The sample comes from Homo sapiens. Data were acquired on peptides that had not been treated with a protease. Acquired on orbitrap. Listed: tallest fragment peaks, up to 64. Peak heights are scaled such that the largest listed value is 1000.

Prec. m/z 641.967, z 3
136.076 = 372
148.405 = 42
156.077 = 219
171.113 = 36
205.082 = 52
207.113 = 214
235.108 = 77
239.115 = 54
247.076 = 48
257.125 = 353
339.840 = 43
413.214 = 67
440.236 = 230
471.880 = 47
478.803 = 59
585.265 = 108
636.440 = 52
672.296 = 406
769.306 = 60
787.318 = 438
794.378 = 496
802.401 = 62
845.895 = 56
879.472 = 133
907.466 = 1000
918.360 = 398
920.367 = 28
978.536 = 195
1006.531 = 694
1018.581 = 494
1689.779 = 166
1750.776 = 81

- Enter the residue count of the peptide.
  19 amino acid residues.

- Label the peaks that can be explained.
  136.076,imm. Y
156.077,y1
171.113,int. GI
207.113,y4++
235.108,b2
239.115,y2-H2O
247.076,int. MD
257.125,y2
413.214,y4
585.265,y6
672.296,y7
769.306,y8-H2O
787.318,y8
794.378,b8
879.472,a9
907.466,b9
918.360,y9
978.536,a10
1006.531,b10
1689.779,y17

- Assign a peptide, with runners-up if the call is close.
  1. YASGRTTGIVMDSGDGVTH	high